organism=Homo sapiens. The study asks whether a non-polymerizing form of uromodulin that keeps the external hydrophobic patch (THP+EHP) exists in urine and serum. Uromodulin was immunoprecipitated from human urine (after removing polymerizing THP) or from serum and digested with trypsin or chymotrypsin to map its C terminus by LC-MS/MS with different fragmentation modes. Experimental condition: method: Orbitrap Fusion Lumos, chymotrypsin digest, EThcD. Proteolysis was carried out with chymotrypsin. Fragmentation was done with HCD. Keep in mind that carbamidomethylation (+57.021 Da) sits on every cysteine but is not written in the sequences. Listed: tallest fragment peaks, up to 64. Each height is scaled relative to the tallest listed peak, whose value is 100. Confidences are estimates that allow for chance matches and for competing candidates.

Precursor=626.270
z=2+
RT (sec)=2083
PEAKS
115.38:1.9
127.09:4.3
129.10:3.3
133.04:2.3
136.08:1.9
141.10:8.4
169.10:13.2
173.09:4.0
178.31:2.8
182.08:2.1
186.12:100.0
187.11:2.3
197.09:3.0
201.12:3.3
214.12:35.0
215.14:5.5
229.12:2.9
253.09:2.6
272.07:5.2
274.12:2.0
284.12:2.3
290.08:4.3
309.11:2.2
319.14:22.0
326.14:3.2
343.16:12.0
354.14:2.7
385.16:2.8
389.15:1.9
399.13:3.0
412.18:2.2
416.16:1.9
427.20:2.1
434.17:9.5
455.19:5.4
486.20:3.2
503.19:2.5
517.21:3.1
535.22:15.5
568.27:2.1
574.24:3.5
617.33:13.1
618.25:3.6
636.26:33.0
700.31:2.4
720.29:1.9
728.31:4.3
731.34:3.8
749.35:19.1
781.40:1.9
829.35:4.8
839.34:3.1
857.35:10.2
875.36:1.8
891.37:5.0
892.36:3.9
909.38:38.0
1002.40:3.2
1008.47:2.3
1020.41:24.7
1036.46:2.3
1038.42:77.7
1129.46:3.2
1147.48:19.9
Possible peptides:
1. NVECLTTDHY	0.99
PTMs: only the fixed ones
Theoretical neutral mass: 1250.5238 Da
Cleavages seen: 8 of 9
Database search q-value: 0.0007
Protein's organism: Homo sapiens
Measured neutral mass: 1250.525 Da
Annotated peaks: imm C(cam) 133.04, imm Y 136.08, y_1 182.08, a_2 186.12, b_2-NH3 197.09, int VE-CO 201.12, b_2 214.12, int LT 215.14, int VE 229.12, int DH 253.09, int EC-H2O 272.07, int CL 274.12, int EC 290.08, y_2 319.14, b_3-NH3 326.14, b_3 343.16, int TDH 354.14, int VEC 389.15, y_3-H2O 416.16, y_3 434.17, y_7++ 455.19, b_4 503.19, y_4-H2O 517.21, y_4 535.22, y_5-H2O 618.25, y_5 636.26, y_6-H2O 731.34, y_6 749.35, y_7-H2O 891.37, y_7 909.38, y_8-H2O 1020.41, y_8 1038.42